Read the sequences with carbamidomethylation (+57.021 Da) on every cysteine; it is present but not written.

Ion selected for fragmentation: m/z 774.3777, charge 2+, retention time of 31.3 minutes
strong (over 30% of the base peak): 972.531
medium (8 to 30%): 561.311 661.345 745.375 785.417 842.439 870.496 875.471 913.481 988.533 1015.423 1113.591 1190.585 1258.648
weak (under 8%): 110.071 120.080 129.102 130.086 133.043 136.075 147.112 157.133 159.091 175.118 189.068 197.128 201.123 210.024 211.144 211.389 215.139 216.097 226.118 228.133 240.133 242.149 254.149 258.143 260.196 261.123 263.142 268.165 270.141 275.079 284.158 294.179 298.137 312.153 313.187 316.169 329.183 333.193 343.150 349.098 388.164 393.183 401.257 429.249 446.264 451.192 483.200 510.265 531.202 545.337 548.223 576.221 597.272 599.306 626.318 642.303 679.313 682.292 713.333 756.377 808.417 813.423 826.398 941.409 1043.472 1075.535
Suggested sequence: GMCNIPTLSQDALK
ID confidence: 99%
Modified residues: only the fixed ones; Molecular formula: C64H110N18O22S2; Matched intensity: 32%
Ion assignments: y1-H2O = 129.102; y1-NH3 = 130.086; Imm-C(cam) = 133.043; y1 = 147.112; b2 = 189.068; y2 = 260.196; LSQ internal = 329.183; b3 = 349.098; CNI internal = 388.164; y4 = 446.264; b5 = 576.221; PTLSQD internal = 642.303; y6 = 661.345; y8 = 875.471; y9 = 972.531

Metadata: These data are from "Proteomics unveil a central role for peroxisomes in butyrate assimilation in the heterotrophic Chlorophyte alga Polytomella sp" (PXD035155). Sampled organism(s): Polytomella sp. SAG 198.80. Sample conditions: strain: SAG 198.80; material: cells; medium: HBP medium with butyrate (1 gC/L); time: exponential growth phase. Proteins were subjected to digestion with trypsin. The experiment used Q Exactive HF as its mass spectrometer.